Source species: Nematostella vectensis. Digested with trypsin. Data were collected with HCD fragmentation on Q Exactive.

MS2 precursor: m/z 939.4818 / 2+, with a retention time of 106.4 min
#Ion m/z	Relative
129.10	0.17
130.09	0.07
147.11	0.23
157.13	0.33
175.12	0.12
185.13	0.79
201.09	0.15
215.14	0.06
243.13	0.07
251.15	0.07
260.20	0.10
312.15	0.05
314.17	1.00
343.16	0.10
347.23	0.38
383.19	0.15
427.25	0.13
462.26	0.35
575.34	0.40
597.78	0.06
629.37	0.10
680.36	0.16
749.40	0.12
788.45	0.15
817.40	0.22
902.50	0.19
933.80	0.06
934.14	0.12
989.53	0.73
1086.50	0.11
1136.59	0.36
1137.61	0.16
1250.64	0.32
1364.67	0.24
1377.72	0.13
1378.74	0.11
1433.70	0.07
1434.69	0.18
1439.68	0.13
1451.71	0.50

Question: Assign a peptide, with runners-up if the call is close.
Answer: LAELSNNFSNNVLDSIK 99%

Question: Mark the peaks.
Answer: 314.17 = b3 | 185.13 = b2 | 989.53 = y9 | 1451.71 = y13 | 575.34 = y5 | 347.23 = y3 | 1136.59 = y10 | 462.26 = y4 | 157.13 = a2 | 1250.64 = y11 | 1364.67 = y12 | 147.11 = y1 | 902.50 = y8 | 1434.69 = y13-17 | 129.10 = y1-18 | 201.09 = int(AE) | 788.45 = y7 | 427.25 = b4 | 260.20 = y2 | 243.13 = int(EL) | 130.09 = y1-17 | 1433.70 = y13-18 | 215.14 = int(EL-28)

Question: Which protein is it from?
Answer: oligopeptidase A (NEMVEDRAFT_v1g114762, A7SDW2), residues 170 to 186.

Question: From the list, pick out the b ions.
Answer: b2, b3 and b4.